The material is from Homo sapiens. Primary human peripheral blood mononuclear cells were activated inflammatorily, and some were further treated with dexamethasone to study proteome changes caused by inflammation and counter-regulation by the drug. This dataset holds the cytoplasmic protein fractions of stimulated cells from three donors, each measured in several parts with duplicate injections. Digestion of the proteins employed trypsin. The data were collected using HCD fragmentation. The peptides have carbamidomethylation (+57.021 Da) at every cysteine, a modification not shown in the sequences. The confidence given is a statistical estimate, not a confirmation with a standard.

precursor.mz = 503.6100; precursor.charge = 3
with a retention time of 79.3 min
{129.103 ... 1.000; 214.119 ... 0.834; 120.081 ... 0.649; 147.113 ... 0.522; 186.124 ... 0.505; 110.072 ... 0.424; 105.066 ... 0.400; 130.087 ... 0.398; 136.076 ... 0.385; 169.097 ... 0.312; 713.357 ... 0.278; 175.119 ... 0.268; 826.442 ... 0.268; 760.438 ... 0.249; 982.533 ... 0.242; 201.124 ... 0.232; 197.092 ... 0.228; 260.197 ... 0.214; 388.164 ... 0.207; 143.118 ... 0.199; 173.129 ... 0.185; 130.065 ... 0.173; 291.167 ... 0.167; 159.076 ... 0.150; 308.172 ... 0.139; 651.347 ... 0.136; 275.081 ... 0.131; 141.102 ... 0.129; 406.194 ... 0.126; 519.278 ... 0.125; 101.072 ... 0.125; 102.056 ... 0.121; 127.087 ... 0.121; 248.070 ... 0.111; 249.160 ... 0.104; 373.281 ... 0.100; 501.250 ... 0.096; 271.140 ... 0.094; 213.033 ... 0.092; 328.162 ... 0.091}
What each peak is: y1 +K 147.113 | y3 +SG 291.167 | y4 +D 406.194 | y5 +I 519.278 | y7 +GH 713.357 | y8 +L 826.442 | y10 +GV 982.533 | b2 +VN 214.119 | y1-H2O 129.103 | y1-NH3 130.087 | b2-NH3 197.092 | a2 186.124 | int. LGH 308.172 | imm(H) 110.072
Best match: VNVN[+0.9840]VGVLGHIDSGK
Est. probability: 55%
Other candidates: VNVNVGVLGHIDSGK picked at isotope +1 35%
The 1 Da shift has two readings: isotope or deamidation.
Source protein: Selenocysteine-specific elongation factor (EEFSEC, P57772)
Location: 6-20
Observed mass: 1507.808 Da